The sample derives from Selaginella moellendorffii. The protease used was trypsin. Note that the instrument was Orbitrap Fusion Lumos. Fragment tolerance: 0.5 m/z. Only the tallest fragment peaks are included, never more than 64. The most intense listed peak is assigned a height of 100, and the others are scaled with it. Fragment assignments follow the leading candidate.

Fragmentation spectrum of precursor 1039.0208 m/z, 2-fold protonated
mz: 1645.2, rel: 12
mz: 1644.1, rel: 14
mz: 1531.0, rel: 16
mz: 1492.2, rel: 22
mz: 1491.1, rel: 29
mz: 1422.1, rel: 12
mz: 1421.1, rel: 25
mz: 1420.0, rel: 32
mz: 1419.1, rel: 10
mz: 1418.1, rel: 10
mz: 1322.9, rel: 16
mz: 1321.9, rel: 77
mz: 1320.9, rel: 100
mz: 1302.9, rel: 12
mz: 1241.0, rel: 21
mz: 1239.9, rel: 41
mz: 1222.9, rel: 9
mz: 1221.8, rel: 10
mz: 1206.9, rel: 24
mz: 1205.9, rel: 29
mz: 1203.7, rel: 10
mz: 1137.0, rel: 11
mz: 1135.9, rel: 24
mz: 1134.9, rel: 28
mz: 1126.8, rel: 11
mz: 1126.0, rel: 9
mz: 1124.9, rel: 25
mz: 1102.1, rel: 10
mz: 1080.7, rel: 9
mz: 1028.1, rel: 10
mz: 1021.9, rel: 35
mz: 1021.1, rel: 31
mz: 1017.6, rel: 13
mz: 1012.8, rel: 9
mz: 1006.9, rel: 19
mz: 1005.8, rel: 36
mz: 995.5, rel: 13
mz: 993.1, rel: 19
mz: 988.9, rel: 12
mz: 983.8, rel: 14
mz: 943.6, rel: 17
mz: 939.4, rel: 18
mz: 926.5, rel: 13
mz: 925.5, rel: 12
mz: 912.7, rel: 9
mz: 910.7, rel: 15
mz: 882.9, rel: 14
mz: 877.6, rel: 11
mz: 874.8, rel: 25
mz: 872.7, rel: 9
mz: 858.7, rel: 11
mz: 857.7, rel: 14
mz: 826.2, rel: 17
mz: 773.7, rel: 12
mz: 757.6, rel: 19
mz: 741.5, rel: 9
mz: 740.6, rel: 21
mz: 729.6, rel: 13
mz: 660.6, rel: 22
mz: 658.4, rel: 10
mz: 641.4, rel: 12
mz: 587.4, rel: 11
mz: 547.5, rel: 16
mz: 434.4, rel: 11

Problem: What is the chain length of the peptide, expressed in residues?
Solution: The peptide has 19 residues.

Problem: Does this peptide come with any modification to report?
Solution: No.

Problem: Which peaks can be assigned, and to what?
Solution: 434.4 y4, 547.5 y5, 660.6 y6, 773.7 y7, 874.8 y8, 1005.8 y9, 1134.9 y10, 1205.9 y11, 1320.9 y12, 1420.0 y13, 1491.1 y14, 587.4 b5, 658.4 b6, 757.6 b7, 872.7 b8, 943.6 b9, 1203.7 b11, 1531.0 b14, 1644.1 b15, 857.7 y8-17, 1302.9 y12-18, 641.4 b6-17, 740.6 b7-17, 926.5 b9-17, 729.6 a7, 925.5 y17^2 or b9-18, 741.5 b7-17 isotope, 1006.9 y9 isotope, 1135.9 y10 isotope, 1206.9 y11 isotope, 1321.9 y12 isotope, 1421.1 y13 isotope, 1492.2 y14 isotope, 1645.2 b15 isotope

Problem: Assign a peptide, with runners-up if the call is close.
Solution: DLDNEAVDAEMTLILSTVK
P(correct): 99%
Competing matches: n/a

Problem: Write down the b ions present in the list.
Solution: b5, b6, b7, b8, b9, b11, b14 and b15.

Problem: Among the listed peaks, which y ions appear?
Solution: y4, y5, y6, y7, y8, y9, y10, y11, y12, y13 and y14.

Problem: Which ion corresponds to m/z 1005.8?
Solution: The m/z 1005.8 peak is y9, meaning the last 9 residues (MTLILSTVK), charge 1+.